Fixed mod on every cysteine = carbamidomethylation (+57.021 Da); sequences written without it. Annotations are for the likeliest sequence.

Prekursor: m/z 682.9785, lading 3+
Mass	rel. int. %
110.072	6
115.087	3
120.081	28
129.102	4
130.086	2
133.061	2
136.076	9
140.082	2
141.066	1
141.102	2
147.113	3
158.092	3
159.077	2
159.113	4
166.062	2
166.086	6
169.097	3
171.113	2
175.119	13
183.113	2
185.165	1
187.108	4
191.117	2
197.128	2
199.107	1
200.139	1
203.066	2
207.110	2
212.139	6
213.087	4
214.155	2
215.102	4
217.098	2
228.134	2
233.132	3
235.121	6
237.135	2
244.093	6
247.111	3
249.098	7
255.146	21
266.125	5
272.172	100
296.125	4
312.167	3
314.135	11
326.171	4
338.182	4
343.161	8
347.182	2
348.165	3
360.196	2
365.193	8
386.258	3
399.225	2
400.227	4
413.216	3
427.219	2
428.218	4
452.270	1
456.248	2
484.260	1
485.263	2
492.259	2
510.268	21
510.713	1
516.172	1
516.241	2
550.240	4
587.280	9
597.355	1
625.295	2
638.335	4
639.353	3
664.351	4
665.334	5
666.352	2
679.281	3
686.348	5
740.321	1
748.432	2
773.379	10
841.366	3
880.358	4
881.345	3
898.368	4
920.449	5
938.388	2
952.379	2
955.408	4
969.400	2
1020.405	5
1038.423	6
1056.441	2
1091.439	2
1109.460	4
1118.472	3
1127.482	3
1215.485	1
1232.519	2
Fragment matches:
272.172: y2
120.081: immonium F
255.146: y2-NH3
175.119: y1
773.379: y7
587.280: y5
365.193: b3
249.098: b2-NH3
1038.423: b9-H2O
110.072: immonium H
686.348: y6
266.125: b2
920.449: y8
187.108: internal SV
550.240: b4-NH3
898.368: b7
1109.460: b10-H2O
159.113: internal SV-CO
213.087: internal DP
880.358: b7-H2O
348.165: b3-NH3
169.097: internal SV-H2O
881.345: b7-NH3
1127.482: b10
679.281: b5-NH3
158.092: y1-NH3
159.077: internal AS
171.113: internal VA
347.182: b3-H2O
237.135: internal HV
969.400: b8
1056.441: b9
516.241: y4
952.379: b8-NH3
203.066: internal SD
141.066: internal AS-H2O
Proposed sequence: QHVW[+15.9949]ESDASAFSVAEDPR, fair

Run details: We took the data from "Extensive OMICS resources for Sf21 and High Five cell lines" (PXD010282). The study covers Spodoptera frugiperda and Trichoplusia ni. Experimental condition: strain: Sf21; material: cells; extract: tryptic peptides, high pH reversed-phase prefractionated; method: MaxQuant Andromeda peak list, HCD FTMS. Digested with trypsin. These are deconvoluted peaks, so an ion of higher charge, the precursor included, can appear at its 1+ m/z.